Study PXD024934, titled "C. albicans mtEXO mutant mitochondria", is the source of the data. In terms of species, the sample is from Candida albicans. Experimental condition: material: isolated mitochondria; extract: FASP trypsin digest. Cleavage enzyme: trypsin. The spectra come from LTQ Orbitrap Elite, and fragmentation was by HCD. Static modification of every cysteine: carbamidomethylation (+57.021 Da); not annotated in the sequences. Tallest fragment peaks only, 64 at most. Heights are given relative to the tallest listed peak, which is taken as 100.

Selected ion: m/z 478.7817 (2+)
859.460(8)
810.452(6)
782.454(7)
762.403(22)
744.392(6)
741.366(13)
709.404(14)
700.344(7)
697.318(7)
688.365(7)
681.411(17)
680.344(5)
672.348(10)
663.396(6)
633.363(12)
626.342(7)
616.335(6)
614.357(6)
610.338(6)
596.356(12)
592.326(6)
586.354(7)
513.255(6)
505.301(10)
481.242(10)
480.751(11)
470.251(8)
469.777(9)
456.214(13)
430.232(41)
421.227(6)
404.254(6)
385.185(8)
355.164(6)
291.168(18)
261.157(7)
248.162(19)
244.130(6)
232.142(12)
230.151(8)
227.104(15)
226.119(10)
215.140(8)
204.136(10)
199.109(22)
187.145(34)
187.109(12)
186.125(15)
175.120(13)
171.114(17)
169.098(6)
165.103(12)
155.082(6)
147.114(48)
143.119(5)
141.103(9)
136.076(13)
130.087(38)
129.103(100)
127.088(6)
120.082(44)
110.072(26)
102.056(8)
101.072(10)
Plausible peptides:
1. EGIRPGVTK (confidence 98%)
Chemical formula: C41H73N13O13
Theoretical neutral mass: 955.5451 Da
Matched intensity: 33%
From protein: acetyl-CoA C-acyltransferase (FOX3, Q5AJ90)
Location: 237-245
Species: Candida albicans
Precursor neutral mass: 955.549 Da
Specificity: one end was not made by the enzyme
Order not shown by the fragments: E1-P5
Peak labels: 147.11 -> y1, 248.16 -> y2, 404.25 -> y4, 610.34 -> b6, 709.40 -> b7, 810.45 -> b8, 129.10 -> y1-H2O, 130.09 -> y1-NH3, 230.15 -> y2-H2O, 592.33 -> b6-H2O, 102.06 -> a1, 681.41 -> a7, 782.45 -> a8, 469.78 -> parent-H2O²⁺